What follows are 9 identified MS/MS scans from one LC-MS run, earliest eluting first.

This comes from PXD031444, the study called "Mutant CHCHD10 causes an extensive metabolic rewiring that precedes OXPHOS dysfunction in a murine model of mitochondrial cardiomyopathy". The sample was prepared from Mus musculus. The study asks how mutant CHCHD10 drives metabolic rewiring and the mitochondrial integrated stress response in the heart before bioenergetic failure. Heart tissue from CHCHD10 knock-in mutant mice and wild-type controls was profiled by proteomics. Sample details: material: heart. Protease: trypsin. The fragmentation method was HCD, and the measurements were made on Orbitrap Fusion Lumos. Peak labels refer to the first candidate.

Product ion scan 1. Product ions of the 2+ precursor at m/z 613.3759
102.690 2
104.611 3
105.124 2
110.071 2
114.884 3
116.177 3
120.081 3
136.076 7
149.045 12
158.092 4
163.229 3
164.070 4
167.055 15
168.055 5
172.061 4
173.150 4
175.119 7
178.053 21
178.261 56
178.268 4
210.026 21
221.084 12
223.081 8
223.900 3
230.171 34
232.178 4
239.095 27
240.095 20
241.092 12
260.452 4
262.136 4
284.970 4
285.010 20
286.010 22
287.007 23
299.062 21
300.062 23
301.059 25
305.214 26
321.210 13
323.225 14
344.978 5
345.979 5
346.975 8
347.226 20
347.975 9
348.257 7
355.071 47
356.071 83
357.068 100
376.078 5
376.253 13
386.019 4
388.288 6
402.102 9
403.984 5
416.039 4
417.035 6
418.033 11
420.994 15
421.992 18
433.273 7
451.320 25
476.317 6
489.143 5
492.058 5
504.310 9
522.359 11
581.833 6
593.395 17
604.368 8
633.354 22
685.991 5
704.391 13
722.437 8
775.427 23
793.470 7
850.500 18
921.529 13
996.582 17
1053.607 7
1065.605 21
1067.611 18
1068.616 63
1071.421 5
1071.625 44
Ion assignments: y(1) +K[TMTpro] 451.320, y(2) +A 522.359, y(3) +A 593.395, y(4) +E 722.437, y(5) +A 793.470, y(6) +G 850.500, b(1) +[TMTpro]-A 376.253, b(2) +G 433.273, b(3) +A 504.310, b(4) +E 633.354, b(5) +A 704.391, b(6) +A 775.427, a(1) 348.257, a(3) 476.317, prec-H2O^2 604.368, cleaved tag 305.214
Sequences that fit: {"[TMTpro]-AGAEAAK[TMTpro]": 0.99}

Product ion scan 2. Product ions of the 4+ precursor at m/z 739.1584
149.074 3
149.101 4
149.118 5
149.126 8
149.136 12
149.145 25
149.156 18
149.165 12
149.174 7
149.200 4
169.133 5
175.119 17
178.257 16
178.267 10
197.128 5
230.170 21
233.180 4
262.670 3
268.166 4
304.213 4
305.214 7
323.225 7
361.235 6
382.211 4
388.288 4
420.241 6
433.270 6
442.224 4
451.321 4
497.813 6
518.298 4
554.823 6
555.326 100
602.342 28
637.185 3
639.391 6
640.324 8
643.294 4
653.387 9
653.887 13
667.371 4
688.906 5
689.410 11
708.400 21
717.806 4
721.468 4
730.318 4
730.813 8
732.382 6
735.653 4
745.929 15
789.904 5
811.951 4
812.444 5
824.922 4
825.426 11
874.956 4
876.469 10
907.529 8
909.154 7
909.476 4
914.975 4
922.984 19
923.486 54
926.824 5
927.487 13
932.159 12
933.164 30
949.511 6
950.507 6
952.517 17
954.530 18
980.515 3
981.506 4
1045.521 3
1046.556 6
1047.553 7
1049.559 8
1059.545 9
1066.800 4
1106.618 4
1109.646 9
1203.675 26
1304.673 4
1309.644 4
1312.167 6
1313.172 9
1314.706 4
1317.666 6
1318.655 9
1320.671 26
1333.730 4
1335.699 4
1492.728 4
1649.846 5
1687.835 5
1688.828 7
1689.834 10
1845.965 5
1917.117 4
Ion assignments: y(1) +R 175.119, y(2)^2 +K[TMTpro] 304.213, y(3) +N 721.468, y(3)^2 361.235, y(5) +GE 907.529, y(6)^2 +Q 518.298, y(7) +A 1106.618, y(8) +P 1203.675, y(8)^2 602.342, y(10)^2 +ME 732.382, y(12)^2 +AN 824.922, y(14)^2 +PV 922.984, b(1) +[TMTpro]-Q 433.270, b(3)^2 +K[TMTpro]E 497.813, b(4) +D 1109.646, b(4)^2 555.326, b(6)^2 +PV 653.387, b(7)^2 +A 688.906, b(8)^2 +N 745.929, y(9)-H2O 1314.706, internal PVA 268.166, internal PVAN 382.211, cleaved tag 305.214, b(6)^2 M+1 653.887
Sequences that fit: {"[TMTpro]-QK[TMTpro]EDPVANMEPAQGENK[TMTpro]R": 0.99}

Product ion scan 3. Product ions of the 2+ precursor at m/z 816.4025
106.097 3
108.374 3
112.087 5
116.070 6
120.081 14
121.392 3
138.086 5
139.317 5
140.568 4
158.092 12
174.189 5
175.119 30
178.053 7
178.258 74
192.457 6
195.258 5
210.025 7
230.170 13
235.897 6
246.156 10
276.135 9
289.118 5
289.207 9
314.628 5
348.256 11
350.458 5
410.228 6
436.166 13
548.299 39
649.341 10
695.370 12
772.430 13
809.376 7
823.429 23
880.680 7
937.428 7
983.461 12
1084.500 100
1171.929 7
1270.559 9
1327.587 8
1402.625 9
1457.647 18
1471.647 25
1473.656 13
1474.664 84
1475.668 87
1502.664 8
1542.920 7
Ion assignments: y(1) +R 175.119, y(2) +A 246.156, y(5) +FQQ 649.341, y(6) +C[Carbamidomethyl] 809.376, y(7) +Q 937.428, y(8) +F 1084.500, y(10) +AD 1270.559, b(3) +[TMTpro]-GAD 548.299, b(4) +F 695.370, b(5) +Q 823.429, b(6) +C[Carbamidomethyl] 983.461, y(1)-NH3 158.092, internal FQC[Carbamidomethyl] 436.166, immonium R-NH3 112.087, immonium F 120.081
Sequences that fit: {"[TMTpro]-GADFQC[Carbamidomethyl]FQQAR": 0.99}

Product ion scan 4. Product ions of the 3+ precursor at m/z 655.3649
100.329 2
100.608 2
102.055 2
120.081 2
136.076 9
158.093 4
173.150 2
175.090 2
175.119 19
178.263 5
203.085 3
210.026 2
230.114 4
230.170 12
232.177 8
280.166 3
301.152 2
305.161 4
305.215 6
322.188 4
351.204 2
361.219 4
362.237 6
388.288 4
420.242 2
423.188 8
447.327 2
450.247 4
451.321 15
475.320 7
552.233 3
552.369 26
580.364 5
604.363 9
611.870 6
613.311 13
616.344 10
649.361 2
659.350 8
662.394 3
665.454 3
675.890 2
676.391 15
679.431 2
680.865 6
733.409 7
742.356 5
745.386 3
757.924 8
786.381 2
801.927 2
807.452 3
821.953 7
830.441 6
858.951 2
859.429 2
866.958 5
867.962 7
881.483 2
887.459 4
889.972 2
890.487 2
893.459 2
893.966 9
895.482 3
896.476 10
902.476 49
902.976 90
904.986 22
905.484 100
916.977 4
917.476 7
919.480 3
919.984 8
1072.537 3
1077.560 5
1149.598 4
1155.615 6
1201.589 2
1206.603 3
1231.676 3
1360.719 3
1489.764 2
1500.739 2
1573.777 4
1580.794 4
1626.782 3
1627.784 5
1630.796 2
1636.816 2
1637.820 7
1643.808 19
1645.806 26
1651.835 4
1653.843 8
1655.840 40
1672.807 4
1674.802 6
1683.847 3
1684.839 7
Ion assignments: y(1) +R 175.119, y(2) +F 322.188, y(3) +Q 450.247, y(4) +Y 613.311, y(5) +E 742.356, y(7) +GK[TMTpro] 1231.676, y(7)^2 616.344, y(8) +E 1360.719, y(8)^2 680.865, y(9) +E 1489.764, y(9)^2 745.386, y(10)^2 +L 801.927, b(1) +[TMTpro]-G 362.237, b(2) +L 475.320, b(3) +E 604.363, b(4) +E 733.409, b(6)^2 +GK[TMTpro] 611.870, b(7)^2 +E 676.391, b(8)^2 +Y 757.924, b(9)^2 +Q 821.953, b(10)^2 +F 895.482, y(1)-NH3 158.093, y(2)-NH3 305.161, a(2) 447.327, prec-H2O^3 649.361, immonium E 102.055, immonium F 120.081, immonium Y 136.076, cleaved tag 305.215
Sequences that fit: {"[TMTpro]-GLEEGK[TMTpro]EYQFR": 0.99}

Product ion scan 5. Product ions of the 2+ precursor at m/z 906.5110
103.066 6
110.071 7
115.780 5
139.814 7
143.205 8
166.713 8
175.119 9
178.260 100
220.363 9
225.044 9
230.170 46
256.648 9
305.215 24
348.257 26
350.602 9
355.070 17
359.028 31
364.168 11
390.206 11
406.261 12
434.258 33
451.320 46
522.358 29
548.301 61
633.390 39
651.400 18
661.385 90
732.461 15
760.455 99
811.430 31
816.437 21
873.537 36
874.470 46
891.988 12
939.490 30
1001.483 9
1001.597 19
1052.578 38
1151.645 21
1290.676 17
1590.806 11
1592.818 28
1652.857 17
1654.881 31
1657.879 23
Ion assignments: y(1) +K[TMTpro] 451.320, y(2) +A 522.358, y(3) +E 651.400, y(4) +C[Carbamidomethyl] 811.430, y(5) +Q 939.490, y(6) +I 1052.578, y(7) +V 1151.645, b(1) +[TMTpro]-E 434.258, b(2) +N 548.301, b(3) +I 661.385, b(4) +V 760.455, b(5) +I 873.537, b(6) +Q 1001.597, b(8) +C[Carbamidomethyl]E 1290.676, a(1) 406.261, a(3) 633.390, a(4) 732.461, cleaved tag 305.215
Sequences that fit: {"[TMTpro]-ENIVIQC[Carbamidomethyl]EAK[TMTpro]": 0.99}

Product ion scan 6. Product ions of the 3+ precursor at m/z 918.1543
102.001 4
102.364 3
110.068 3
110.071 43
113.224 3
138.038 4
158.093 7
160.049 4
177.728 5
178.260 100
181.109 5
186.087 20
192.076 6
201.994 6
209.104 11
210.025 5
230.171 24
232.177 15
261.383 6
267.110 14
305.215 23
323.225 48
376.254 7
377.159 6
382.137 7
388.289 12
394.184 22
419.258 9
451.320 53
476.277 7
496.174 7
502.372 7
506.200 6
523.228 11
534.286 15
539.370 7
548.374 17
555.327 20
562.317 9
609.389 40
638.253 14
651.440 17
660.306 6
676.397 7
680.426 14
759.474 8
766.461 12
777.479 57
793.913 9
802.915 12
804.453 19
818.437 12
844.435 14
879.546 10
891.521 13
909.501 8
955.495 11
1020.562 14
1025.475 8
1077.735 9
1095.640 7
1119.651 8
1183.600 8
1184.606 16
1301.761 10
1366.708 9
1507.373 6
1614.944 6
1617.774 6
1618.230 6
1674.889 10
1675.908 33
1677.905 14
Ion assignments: y(1) +K[TMTpro] 451.320, y(3) +GT 609.389, y(4) +A 680.426, y(5) +P 777.479, y(6) +N 891.521, y(7) +E 1020.562, b(1) +[TMTpro]-N 419.258, y(5)-H2O 759.474, internal HED 382.137, immonium H 110.071, cleaved tag 305.215
Sequences that fit: {"[TMTpro]-NAAHEDGGIYSLTVENPAGTK[TMTpro]": 0.90}

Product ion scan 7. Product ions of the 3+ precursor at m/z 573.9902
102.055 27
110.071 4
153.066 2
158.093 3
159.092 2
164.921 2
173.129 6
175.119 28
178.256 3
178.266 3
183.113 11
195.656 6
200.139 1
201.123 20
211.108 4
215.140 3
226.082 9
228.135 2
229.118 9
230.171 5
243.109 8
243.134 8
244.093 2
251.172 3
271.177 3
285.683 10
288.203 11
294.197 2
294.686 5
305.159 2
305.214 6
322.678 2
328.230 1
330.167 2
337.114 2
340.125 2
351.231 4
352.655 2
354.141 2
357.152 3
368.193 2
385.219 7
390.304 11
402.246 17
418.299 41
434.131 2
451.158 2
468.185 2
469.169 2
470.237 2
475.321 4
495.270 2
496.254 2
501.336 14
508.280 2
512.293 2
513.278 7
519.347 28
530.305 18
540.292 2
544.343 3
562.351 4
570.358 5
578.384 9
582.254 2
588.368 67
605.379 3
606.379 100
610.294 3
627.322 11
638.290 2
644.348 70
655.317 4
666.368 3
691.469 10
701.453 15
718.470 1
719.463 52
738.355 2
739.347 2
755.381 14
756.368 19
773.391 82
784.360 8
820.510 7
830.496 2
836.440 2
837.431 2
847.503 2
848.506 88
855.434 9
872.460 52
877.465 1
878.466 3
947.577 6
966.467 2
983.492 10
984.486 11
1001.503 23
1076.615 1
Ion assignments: y(1) +R 175.119, y(2) +L 288.203, y(3) +N 402.246, y(4) +Q 530.305, y(5) +N 644.348, y(5)^2 322.678, y(6) +E 773.391, y(7) +V 872.460, y(8) +E 1001.503, b(1) +[TMTpro]-I 418.299, b(2) +T 519.347, b(3) +S 606.379, b(4) +L 719.463, b(5) +E 848.506, b(6) +V 947.577, b(7) +E 1076.615, y(1)-NH3 158.093, y(2)-NH3 271.177, y(3)-NH3 385.219, y(4)-H2O 512.293, y(4)-NH3 513.278, y(5)-NH3 627.322, y(6)-H2O 755.381, y(6)-NH3 756.368, y(7)-NH3 855.434, y(8)-H2O 983.492, b(2)-H2O 501.336, b(3)-H2O 588.368, b(4)-H2O 701.453, b(5)-H2O 830.496, a(1) 390.304, a(3) 578.384, a(4) 691.469, a(5) 820.510, internal SL-CO 173.129, internal SL-H2O 183.113, internal NL-CO 200.139, internal SL 201.123, internal EV-H2O 211.108, internal LE-CO 215.140, internal EN-H2O 226.082, internal NL 228.135, internal EV 229.118, internal NQ 243.109, internal LE 243.134, internal EN 244.093, internal SLE 330.167, internal NQN 357.152, internal NQNL 470.237, immonium E 102.055, cleaved tag 305.214
Sequences that fit: {"[TMTpro]-ITSLEVENQNLR": 0.99}

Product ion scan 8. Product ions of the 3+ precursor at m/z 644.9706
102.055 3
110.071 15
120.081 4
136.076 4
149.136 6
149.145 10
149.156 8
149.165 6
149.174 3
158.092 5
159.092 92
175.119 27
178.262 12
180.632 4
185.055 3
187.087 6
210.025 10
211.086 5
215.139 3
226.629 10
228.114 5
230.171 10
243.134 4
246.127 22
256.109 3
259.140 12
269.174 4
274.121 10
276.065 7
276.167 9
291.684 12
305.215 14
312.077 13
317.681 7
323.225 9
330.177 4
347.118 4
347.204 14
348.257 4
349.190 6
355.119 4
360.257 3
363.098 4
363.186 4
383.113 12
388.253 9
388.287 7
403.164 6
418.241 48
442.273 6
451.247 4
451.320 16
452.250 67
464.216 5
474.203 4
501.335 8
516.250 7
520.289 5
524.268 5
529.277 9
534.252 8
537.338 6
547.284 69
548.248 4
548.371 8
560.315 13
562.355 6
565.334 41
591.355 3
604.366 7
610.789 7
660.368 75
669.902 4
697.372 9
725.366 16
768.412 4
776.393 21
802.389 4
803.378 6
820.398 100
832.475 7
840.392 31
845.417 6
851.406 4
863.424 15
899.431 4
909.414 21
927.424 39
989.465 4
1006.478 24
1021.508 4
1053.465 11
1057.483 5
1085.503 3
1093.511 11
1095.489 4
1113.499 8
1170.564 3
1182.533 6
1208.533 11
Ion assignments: y(1) +R 175.119, y(2) +T 276.167, y(3) +A 347.204, y(4) +A 418.241, y(5) +E 547.284, y(6) +I 660.368, y(7) +C[Carbamidomethyl] 820.398, y(8) +W 1006.478, y(9) +S 1093.511, y(10) +D 1208.533, b(1) +[TMTpro]-M[Oxidation] 452.250, b(2) +L 565.334, b(3) +C[Carbamidomethyl] 725.366, b(4) +D 840.392, b(5) +S 927.424, b(6) +W 1113.499, y(1)-NH3 158.092, y(2)-NH3 259.140, y(3)-NH3 330.177, y(5)-H2O 529.277, y(7)-H2O 802.389, y(7)-NH3 803.378, b(2)-CH4SO 501.335, b(4)-CH4SO 776.393, b(5)-CH4SO 863.424, b(5)-H2O 909.414, b(6)-H2O 1095.489, a(2) 537.338, a(3) 697.372, a(5) 899.431, a(6) 1085.503, internal IE-CO 215.139, internal IE 243.134, internal LC[Carbamidomethyl]-CO 246.127, internal LC[Carbamidomethyl] 274.121, internal C[Carbamidomethyl]D 276.065, internal WC[Carbamidomethyl] 347.118, internal C[Carbamidomethyl]DS 363.098, internal C[Carbamidomethyl]IE 403.164, internal C[Carbamidomethyl]IEA 474.203, immonium E 102.055, immonium W 159.092, cleaved tag 305.215
Sequences that fit: {"[TMTpro]-M[Oxidation]LC[Carbamidomethyl]DSWC[Carbamidomethyl]IEAATR": 0.99}

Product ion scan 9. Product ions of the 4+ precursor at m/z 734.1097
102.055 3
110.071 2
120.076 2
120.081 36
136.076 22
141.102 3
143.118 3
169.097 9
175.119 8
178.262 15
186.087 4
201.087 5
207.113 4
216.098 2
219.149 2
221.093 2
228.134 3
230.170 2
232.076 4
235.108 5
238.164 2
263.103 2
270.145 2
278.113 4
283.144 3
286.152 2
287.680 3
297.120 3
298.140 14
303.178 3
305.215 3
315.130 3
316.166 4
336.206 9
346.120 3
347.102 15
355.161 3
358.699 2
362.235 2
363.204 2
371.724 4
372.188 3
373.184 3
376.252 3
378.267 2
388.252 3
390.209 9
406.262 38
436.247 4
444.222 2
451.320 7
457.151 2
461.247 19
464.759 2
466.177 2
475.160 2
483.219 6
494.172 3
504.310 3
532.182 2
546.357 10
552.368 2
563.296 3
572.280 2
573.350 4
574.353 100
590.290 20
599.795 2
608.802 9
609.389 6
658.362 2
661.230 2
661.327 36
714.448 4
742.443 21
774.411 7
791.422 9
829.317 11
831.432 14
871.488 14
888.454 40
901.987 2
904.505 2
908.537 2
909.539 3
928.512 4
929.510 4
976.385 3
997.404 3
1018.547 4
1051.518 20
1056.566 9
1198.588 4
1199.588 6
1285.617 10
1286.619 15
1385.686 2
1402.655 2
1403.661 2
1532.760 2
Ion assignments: y(1) +R 175.119, y(2) +Q 303.178, y(3) +S 390.209, y(4) +A 461.247, y(5) +E 590.290, y(6) +A 661.327, y(7) +L 774.411, y(8) +G 831.432, y(9) +G 888.454, y(10) +Y 1051.518, y(11) +F 1198.588, y(11)^2 599.795, y(12) +S 1285.617, b(1) +[TMTpro]-T 406.262, b(3) +PA 574.353, b(5) +PA 742.443, b(6) +E 871.488, b(7) +G 928.512, b(8) +Q 1056.566, b(11) +C[Carbamidomethyl]AD 1402.655, y(2)-NH3 286.152, y(3)-NH3 373.184, y(4)-NH3 444.222, y(5)-H2O 572.280, a(1) 378.267, a(3) 546.357, a(5) 714.448, internal PA-CO 141.102, internal PA 169.097, internal GQ 186.087, internal AE 201.087, internal SF-CO 207.113, internal SQ 216.098, internal YG 221.093, internal GGL 228.134, internal C[Carbamidomethyl]A 232.076, internal SF 235.108, internal DF 263.103, internal YGG 278.113, internal EGQ-H2O 297.120, internal PAE 298.140, internal EGQ 315.130, internal GQC[Carbamidomethyl] 346.120, internal C[Carbamidomethyl]AD 347.102, internal PAEG 355.161, internal EGQC[Carbamidomethyl] 475.160, internal PAEGQ 483.219, internal C[Carbamidomethyl]ADF 494.172, immonium E 102.055, immonium F 120.081, immonium Y 136.076, cleaved tag 305.215, b(7) M+1 929.510, y(11) M+1 1199.588, y(12) M+1 1286.619, b(11) M+1 1403.661
Sequences that fit: {"[TMTpro]-TPAPAEGQC[Carbamidomethyl]ADFVSFYGGLAEASQR": 0.99}
Another precursor seems to contribute: [TMTpro]-AQTEGINISEEALNHLGEIGTK[TMTpro], 4+, precursor 733.90. Ions: y(1) 451.320, b(2) 504.310, y(2) 552.368, y(3) 609.389, b(5) 791.422, b(6) 904.505, y(6) 908.537, b(7) 1018.547